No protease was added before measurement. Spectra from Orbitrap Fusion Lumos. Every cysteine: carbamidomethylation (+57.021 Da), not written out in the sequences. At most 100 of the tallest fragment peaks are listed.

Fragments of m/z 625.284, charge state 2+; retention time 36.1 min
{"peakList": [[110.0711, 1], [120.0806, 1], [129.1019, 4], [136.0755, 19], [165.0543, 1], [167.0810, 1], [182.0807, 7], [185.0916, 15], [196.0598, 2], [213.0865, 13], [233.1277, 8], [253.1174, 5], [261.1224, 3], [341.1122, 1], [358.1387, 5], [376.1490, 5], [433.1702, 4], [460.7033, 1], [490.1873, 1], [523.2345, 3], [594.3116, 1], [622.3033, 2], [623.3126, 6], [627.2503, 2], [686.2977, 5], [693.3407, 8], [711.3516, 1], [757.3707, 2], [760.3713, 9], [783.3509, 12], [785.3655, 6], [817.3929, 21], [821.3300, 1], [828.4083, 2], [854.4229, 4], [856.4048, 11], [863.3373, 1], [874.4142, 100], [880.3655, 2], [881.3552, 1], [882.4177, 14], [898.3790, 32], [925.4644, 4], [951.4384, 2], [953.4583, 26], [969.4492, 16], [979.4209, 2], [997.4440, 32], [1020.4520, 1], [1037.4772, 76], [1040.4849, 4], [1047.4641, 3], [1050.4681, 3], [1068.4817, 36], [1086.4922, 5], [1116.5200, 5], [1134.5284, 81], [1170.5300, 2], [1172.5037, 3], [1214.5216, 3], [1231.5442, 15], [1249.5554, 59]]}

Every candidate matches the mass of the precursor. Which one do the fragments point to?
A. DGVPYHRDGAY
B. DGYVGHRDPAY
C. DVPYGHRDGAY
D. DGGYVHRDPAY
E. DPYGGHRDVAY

DPYGGHRDVAY, choice E. Per candidate, the matched b and y ions number 5 for A, 6 for B, 5 for C, 6 for D and 17 for E.

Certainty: 0.99
Interpreted peaks:
182.08 → y1
253.12 → y2
623.31 → y5
760.37 → y6
817.39 → y7
874.41 → y8
1037.48 → y9
1134.53 → y10
213.09 → b2
376.15 → b3
433.17 → b4
490.19 → b5
627.25 → b6
783.35 → b7
898.38 → b8
997.44 → b9
1068.48 → b10
856.40 → y8-H2O
1020.45 → y9-NH3
1116.52 → y10-H2O
358.14 → b3-H2O
880.37 → b8-H2O
881.36 → b8-NH3
1050.47 → b10-H2O
185.09 → a2
969.45 → a9
1040.48 → a10
1249.56 → parent
233.13 → PY-CO internal
261.12 → PY internal
110.07 → imm(H)
136.08 → imm(Y)